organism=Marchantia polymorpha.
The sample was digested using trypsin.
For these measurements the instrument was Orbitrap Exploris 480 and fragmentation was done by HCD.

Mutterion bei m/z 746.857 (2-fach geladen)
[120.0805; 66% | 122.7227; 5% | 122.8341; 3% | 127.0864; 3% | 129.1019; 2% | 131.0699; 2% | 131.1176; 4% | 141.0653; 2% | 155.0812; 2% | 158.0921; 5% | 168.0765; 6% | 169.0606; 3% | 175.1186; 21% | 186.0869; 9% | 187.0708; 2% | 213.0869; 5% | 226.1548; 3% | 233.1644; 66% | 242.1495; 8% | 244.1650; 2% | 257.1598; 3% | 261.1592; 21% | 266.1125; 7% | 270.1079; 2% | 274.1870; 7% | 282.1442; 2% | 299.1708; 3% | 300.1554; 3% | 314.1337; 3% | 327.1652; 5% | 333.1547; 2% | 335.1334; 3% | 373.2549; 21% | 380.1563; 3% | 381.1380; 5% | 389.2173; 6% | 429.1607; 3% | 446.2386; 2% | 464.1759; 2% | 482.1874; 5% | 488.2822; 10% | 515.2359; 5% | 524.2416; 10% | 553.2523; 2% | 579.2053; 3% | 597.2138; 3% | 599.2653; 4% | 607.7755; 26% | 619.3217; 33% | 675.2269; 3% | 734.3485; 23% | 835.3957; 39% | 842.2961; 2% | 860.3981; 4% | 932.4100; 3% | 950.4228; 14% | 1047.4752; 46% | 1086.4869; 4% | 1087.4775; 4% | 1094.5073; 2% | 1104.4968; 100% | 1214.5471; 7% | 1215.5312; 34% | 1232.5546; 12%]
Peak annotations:
mz,ion
175.12,y1
274.19,y2
373.25,y3
488.28,y4
619.32,y5
734.35,y6
835.40,y7
950.42,y8
1047.48,y9
524.24,y9²⁺
1104.50,y10
1232.55,y11
261.16,b2
389.22,b3
446.24,b4
158.09,y1-NH3
257.16,y2-NH3
932.41,y8-H2O
515.24,y9-H2O²⁺
1086.49,y10-H2O
1087.48,y10-NH3
1214.55,y11-H2O
1215.53,y11-NH3
607.78,y11-H2O²⁺
233.16,a2
127.09,internal-GP-CO
155.08,internal-GP
186.09,internal-QG
213.09,internal-PD
242.15,internal-LQ
270.11,internal-GPD
299.17,internal-LQG
314.13,internal-PDT
429.16,internal-PDTD
675.23,internal-PDTDMD
120.08,immonium F
Putative peptide: FLQGPDTDMDVVR (firm, 99%)
Calculated monoisotopic mass: 1491.7028 Da
Explained intensity: 87%
From protein: non-specific serine/threonine protein kinase (AXG93_2587s1380, A0A176WSA1)
Organism: Marchantia polymorpha
Neutral mass: 1491.699 Da